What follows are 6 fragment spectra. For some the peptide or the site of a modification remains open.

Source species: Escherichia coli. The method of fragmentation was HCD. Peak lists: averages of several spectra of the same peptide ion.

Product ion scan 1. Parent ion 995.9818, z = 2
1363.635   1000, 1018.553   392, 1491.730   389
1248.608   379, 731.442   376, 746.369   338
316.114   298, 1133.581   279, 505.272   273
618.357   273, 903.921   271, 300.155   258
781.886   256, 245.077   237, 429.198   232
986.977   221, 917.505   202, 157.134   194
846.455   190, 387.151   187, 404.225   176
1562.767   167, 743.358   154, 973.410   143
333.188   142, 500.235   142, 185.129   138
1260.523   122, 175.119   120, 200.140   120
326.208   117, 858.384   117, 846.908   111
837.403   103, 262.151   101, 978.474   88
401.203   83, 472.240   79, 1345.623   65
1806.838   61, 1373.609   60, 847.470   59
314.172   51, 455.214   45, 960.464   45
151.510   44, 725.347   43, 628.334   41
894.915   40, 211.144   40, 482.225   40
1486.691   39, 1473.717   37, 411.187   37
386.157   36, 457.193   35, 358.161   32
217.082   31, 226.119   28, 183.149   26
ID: AIDEAKDDDTADILTAASR
Estimated probability: 0.99
Modifications: none
Chemical formula: C81H135N23O35
Intensity explained: 89%
What each peak is:
1363.635   1000 = y13, 1018.553   392 = y10, 1491.730   389 = y14
1248.608   379 = y12, 731.442   376 = y7, 746.369   338 = y14(2+)
316.114   298 = DEA internal, 1133.581   279 = y11, 505.272   273 = y5
618.357   273 = y6, 903.921   271 = y17(2+), 300.155   258 = b3
781.886   256 = y15(2+), 245.077   237 = DE internal, 429.198   232 = b4
986.977   221 = precursor-18(2+), 917.505   202 = y9, 157.134   194 = a2
846.455   190 = unknown, 387.151   187 = unknown, 404.225   176 = y4
1562.767   167 = y15, 743.358   154 = b7, 973.410   143 = b9
333.188   142 = y3, 500.235   142 = b5, 185.129   138 = b2
1260.523   122 = b12, 175.119   120 = y1, 200.140   120 = AK internal
326.208   117 = unknown, 858.384   117 = b8, 846.908   111 = unknown
837.403   103 = y16-18(2+), 262.151   101 = y2, 978.474   88 = unknown
401.203   83 = a4, 472.240   79 = a5, 1345.623   65 = y13-18
1806.838   61 = y17, 1373.609   60 = b13, 847.470   59 = unknown
314.172   51 = unknown, 455.214   45 = unknown, 960.464   45 = y18(2+)
151.510   44 = unknown, 725.347   43 = b7-18, 628.334   41 = b6
894.915   40 = y17-18(2+), 211.144   40 = unknown, 482.225   40 = b5-18
1486.691   39 = b14, 1473.717   37 = y14-18, 411.187   37 = b4-18
386.157   36 = unknown, 457.193   35 = unknown, 358.161   32 = IDE internal
217.082   31 = DT internal, 226.119   28 = unknown, 183.149   26 = unknown

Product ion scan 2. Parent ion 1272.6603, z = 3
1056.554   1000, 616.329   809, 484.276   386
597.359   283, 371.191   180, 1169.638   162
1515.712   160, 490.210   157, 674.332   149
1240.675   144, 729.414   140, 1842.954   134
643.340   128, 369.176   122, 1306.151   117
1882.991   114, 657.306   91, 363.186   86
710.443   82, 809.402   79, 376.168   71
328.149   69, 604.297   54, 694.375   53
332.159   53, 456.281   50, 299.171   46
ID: AIIDAILN[Deamidated]GSLDNAETFTLPMFNLAIPTELPGVDTK
Estimated probability: 0.70
Other contenders: AIIDAILNGSLDN[Deamidated]AETFTLPMFNLAIPTELPGVDTK (prob. 0.15)
Too few site-determining ions to place the modification firmly.
Taxon: Escherichia coli
What each peak is, assuming the first:
1056.554   1000 = y10, 616.329   809 = y6, 484.276   386 = b5
597.359   283 = b6, 371.191   180 = unknown, 1169.638   162 = y11
1515.712   160 = unknown, 490.210   157 = PMFN internal, 674.332   149 = PMFNLA internal
1240.675   144 = y12, 729.414   140 = y7, 1842.954   134 = y17
643.340   128 = unknown, 369.176   122 = PGVD internal, 1306.151   117 = unknown
1882.991   114 = unknown, 657.306   91 = unknown, 363.186   86 = y3
710.443   82 = b7, 809.402   79 = unknown, 376.168   71 = PMF internal
328.149   69 = PTE internal, 604.297   54 = unknown, 694.375   53 = unknown
332.159   53 = unknown, 456.281   50 = a5, 299.171   46 = NLA internal

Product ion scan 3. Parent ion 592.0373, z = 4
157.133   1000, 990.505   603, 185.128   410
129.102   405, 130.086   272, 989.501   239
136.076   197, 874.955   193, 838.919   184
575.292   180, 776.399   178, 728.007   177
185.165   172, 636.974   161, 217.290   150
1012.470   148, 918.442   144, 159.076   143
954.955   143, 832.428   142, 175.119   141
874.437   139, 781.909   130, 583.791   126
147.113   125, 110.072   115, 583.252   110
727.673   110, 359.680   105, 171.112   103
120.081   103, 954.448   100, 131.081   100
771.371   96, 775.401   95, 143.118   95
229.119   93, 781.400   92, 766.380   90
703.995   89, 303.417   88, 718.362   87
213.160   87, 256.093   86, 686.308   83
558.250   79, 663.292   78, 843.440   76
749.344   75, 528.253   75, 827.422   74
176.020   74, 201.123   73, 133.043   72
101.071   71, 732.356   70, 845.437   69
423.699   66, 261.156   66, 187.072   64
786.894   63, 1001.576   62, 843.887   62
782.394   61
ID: AIASDC[Carbamidomethyl]ADGMTKLIFDKESHR
Estimated probability: 0.99
Modifications: carbamidomethylation on C6
Chemical formula: C99H161N29O34S2
Intensity explained: 36%
Taxon: Escherichia coli
What each peak is:
157.133   1000 = a2, 990.505   603 = unknown, 185.128   410 = b2
129.102   405 = unknown, 130.086   272 = unknown, 989.501   239 = unknown
136.076   197 = unknown, 874.955   193 = unknown, 838.919   184 = y14(2+)
575.292   180 = unknown, 776.399   178 = unknown, 728.007   177 = y19(3+) 13C
185.165   172 = unknown, 636.974   161 = unknown, 217.290   150 = unknown
1012.470   148 = unknown, 918.442   144 = y7, 159.076   143 = unknown
954.955   143 = y16(2+) 13C, 832.428   142 = unknown, 175.119   141 = y1
874.437   139 = y15(2+), 781.909   130 = y13(2+) 13C, 583.791   126 = unknown
147.113   125 = unknown, 110.072   115 = H immonium, 583.252   110 = unknown
727.673   110 = y19(3+), 359.680   105 = unknown, 171.112   103 = unknown
120.081   103 = F immonium, 954.448   100 = y16(2+), 131.081   100 = unknown
771.371   96 = y6, 775.401   95 = unknown, 143.118   95 = unknown
229.119   93 = unknown, 781.400   92 = y13(2+), 766.380   90 = unknown
703.995   89 = y18(3+), 303.417   88 = unknown, 718.362   87 = unknown
213.160   87 = unknown, 256.093   86 = unknown, 686.308   83 = unknown
558.250   79 = unknown, 663.292   78 = unknown, 843.440   76 = unknown
749.344   75 = unknown, 528.253   75 = y4, 827.422   74 = unknown
176.020   74 = unknown, 201.123   73 = unknown, 133.043   72 = C(cam) immonium
101.071   71 = unknown, 732.356   70 = unknown, 845.437   69 = unknown
423.699   66 = unknown, 261.156   66 = unknown, 187.072   64 = unknown
786.894   63 = unknown, 1001.576   62 = unknown, 843.887   62 = unknown
782.394   61 = unknown

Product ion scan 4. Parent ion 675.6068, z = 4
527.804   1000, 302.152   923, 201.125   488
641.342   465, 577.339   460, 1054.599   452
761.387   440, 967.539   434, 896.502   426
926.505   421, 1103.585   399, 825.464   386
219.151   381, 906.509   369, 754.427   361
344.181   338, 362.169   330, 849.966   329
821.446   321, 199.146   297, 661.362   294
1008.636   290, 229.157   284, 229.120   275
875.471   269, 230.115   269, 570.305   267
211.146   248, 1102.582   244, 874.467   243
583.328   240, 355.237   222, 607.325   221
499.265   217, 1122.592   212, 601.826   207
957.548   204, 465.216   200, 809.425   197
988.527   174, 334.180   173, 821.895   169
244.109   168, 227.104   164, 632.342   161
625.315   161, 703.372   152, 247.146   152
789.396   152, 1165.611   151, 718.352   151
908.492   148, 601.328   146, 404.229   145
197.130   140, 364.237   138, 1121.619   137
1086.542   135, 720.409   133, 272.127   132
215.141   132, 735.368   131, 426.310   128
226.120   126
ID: AIWGFNGTERPGAVYLAAALAAHSQK
Estimated probability: 0.90
Modifications: none
Chemical formula: C123H187N35O34
Intensity explained: 16%
Taxon: Escherichia coli
What each peak is:
527.804   1000 = unknown, 302.152   923 = unknown, 201.125   488 = unknown
641.342   465 = y6, 577.339   460 = unknown, 1054.599   452 = unknown
761.387   440 = unknown, 967.539   434 = y10, 896.502   426 = y9
926.505   421 = unknown, 1103.585   399 = unknown, 825.464   386 = y8
219.151   381 = unknown, 906.509   369 = unknown, 754.427   361 = y7
344.181   338 = unknown, 362.169   330 = unknown, 849.966   329 = unknown
821.446   321 = unknown, 199.146   297 = unknown, 661.362   294 = unknown
1008.636   290 = unknown, 229.157   284 = unknown, 229.120   275 = unknown
875.471   269 = unknown, 230.115   269 = unknown, 570.305   267 = y5
211.146   248 = unknown, 1102.582   244 = unknown, 874.467   243 = unknown
583.328   240 = unknown, 355.237   222 = unknown, 607.325   221 = unknown
499.265   217 = y4, 1122.592   212 = unknown, 601.826   207 = unknown
957.548   204 = unknown, 465.216   200 = unknown, 809.425   197 = unknown
988.527   174 = unknown, 334.180   173 = unknown, 821.895   169 = unknown
244.109   168 = unknown, 227.104   164 = unknown, 632.342   161 = unknown
625.315   161 = unknown, 703.372   152 = unknown, 247.146   152 = unknown
789.396   152 = unknown, 1165.611   151 = unknown, 718.352   151 = unknown
908.492   148 = unknown, 601.328   146 = unknown, 404.229   145 = y8-18(2+)
197.130   140 = unknown, 364.237   138 = unknown, 1121.619   137 = unknown
1086.542   135 = unknown, 720.409   133 = unknown, 272.127   132 = unknown
215.141   132 = unknown, 735.368   131 = unknown, 426.310   128 = unknown
226.120   126 = unknown

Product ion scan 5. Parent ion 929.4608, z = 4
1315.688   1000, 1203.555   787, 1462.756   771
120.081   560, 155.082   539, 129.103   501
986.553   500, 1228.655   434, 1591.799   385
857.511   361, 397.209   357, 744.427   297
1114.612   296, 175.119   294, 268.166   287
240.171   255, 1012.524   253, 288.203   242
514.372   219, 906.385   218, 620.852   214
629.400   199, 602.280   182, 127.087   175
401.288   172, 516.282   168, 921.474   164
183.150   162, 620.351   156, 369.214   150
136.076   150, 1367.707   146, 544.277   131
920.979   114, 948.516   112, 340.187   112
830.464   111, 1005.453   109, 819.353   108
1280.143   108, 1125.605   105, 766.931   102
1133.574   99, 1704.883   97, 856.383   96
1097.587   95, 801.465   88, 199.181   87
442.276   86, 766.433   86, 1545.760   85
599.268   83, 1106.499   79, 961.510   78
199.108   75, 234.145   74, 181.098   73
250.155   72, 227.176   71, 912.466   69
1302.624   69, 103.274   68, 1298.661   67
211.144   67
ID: AIKPVYDVFKEAGIQFDESQFVPTVSGYYSDSK
Estimated probability: 0.90
Modifications: none
Chemical formula: C172H252N38O54
Intensity explained: 25%
Taxon: Escherichia coli
What each peak is:
1315.688   1000 = unknown, 1203.555   787 = y11, 1462.756   771 = unknown
120.081   560 = F immonium, 155.082   539 = unknown, 129.103   501 = y1-18
986.553   500 = unknown, 1228.655   434 = unknown, 1591.799   385 = unknown
857.511   361 = unknown, 397.209   357 = unknown, 744.427   297 = unknown
1114.612   296 = unknown, 175.119   294 = unknown, 268.166   287 = unknown
240.171   255 = unknown, 1012.524   253 = unknown, 288.203   242 = unknown
514.372   219 = unknown, 906.385   218 = y8, 620.852   214 = unknown
629.400   199 = unknown, 602.280   182 = y11(2+), 127.087   175 = unknown
401.288   172 = unknown, 516.282   168 = unknown, 921.474   164 = unknown
183.150   162 = unknown, 620.351   156 = unknown, 369.214   150 = unknown
136.076   150 = Y immonium, 1367.707   146 = unknown, 544.277   131 = unknown
920.979   114 = unknown, 948.516   112 = unknown, 340.187   112 = unknown
830.464   111 = b15(2+), 1005.453   109 = y9, 819.353   108 = y7
1280.143   108 = unknown, 1125.605   105 = unknown, 766.931   102 = b14(2+) 13C
1133.574   99 = b20(2+), 1704.883   97 = unknown, 856.383   96 = unknown
1097.587   95 = unknown, 801.465   88 = unknown, 199.181   87 = unknown
442.276   86 = unknown, 766.433   86 = b14(2+), 1545.760   85 = unknown
599.268   83 = y5, 1106.499   79 = y10, 961.510   78 = b17(2+)
199.108   75 = unknown, 234.145   74 = y2, 181.098   73 = unknown
250.155   72 = unknown, 227.176   71 = unknown, 912.466   69 = unknown
1302.624   69 = y12, 103.274   68 = unknown, 1298.661   67 = unknown
211.144   67 = unknown

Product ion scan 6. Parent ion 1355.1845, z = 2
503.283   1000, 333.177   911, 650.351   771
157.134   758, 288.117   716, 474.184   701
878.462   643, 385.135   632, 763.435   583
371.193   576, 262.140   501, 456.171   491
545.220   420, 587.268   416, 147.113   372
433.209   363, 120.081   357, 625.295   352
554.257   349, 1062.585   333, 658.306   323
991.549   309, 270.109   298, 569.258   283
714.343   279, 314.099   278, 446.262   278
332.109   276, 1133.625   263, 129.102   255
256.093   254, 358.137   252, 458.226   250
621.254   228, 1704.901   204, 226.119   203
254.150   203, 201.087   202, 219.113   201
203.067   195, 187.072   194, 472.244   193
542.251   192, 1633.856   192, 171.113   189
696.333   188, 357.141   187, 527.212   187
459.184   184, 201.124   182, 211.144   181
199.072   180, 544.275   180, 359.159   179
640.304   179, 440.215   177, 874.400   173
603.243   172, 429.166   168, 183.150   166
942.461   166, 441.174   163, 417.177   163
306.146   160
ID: AIADSEAFSIAGGGDTLAAIDLFGIADK
Estimated probability: 0.99
Modifications: none
Chemical formula: C120H189N29O42
Intensity explained: 63%
Taxon: Escherichia coli
What each peak is:
503.283   1000 = y5, 333.177   911 = y3, 650.351   771 = y6
157.134   758 = a2, 288.117   716 = SEA internal, 474.184   701 = unknown
878.462   643 = y8, 385.135   632 = unknown, 763.435   583 = y7
371.193   576 = b4, 262.140   501 = y2, 456.171   491 = unknown
545.220   420 = unknown, 587.268   416 = b6, 147.113   372 = y1
433.209   363 = DLFG internal, 120.081   357 = F immonium, 625.295   352 = unknown
554.257   349 = unknown, 1062.585   333 = y10, 658.306   323 = b7
991.549   309 = y9, 270.109   298 = SEA-18 internal, 569.258   283 = b6-18
714.343   279 = unknown, 314.099   278 = DSE-18 internal, 446.262   278 = y4
332.109   276 = DSE internal, 1133.625   263 = y11, 129.102   255 = y1-18
256.093   254 = unknown, 358.137   252 = unknown, 458.226   250 = b5
621.254   228 = unknown, 1704.901   204 = unknown, 226.119   203 = unknown
254.150   203 = unknown, 201.087   202 = EA internal, 219.113   201 = AF internal
203.067   195 = DS internal, 187.072   194 = AD internal, 472.244   193 = unknown
542.251   192 = unknown, 1633.856   192 = y17, 171.113   189 = GI internal
696.333   188 = unknown, 357.141   187 = unknown, 527.212   187 = unknown
459.184   184 = unknown, 201.124   182 = SI internal, 211.144   181 = unknown
199.072   180 = unknown, 544.275   180 = unknown, 359.159   179 = unknown
640.304   179 = unknown, 440.215   177 = b5-18, 874.400   173 = b9-18
603.243   172 = unknown, 429.166   168 = unknown, 183.150   166 = unknown
942.461   166 = unknown, 441.174   163 = unknown, 417.177   163 = unknown
306.146   160 = AFS internal